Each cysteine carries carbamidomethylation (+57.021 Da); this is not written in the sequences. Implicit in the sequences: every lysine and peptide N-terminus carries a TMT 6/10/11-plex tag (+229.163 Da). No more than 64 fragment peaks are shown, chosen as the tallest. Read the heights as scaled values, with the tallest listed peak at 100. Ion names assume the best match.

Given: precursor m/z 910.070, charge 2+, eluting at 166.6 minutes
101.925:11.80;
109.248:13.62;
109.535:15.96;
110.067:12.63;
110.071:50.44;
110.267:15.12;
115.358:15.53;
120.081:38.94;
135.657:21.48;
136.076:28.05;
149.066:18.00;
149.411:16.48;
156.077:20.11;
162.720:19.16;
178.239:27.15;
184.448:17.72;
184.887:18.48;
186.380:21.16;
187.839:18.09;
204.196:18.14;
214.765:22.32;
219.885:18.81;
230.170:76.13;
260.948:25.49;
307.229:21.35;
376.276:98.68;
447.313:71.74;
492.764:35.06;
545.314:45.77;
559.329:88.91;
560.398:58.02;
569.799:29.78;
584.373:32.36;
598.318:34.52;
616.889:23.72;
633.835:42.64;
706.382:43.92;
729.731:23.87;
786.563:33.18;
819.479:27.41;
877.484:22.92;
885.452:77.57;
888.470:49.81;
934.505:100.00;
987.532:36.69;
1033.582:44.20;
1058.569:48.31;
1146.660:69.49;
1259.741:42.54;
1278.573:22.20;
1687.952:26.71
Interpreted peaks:
- 376.28: y1 +K
- 447.31: y2 +A
- 560.40: y3 +L
- 786.56: y5 +LL
- 559.33: b3 +TLD
- 819.48: b5 +FI
- 934.51: b6 +D
- 1033.58: b7 +V
- 1146.66: b8 +L
- 1259.74: b9 +L
- 120.08: imm(F)
- 230.17: whole tag
Top hit: TLDFIDVLLLAK - 99%
Molecular formula: C81[13C]8H149N15[15N]2O22; Matched intensity: 41%; Cleavages seen: 8 of 11; Observed mass: 1818.125 Da

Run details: Derived from Felis catus. Recorded for this sample: material: kidney medulla. The proteins had been digested by trypsin. Instrument | Orbitrap Fusion Lumos.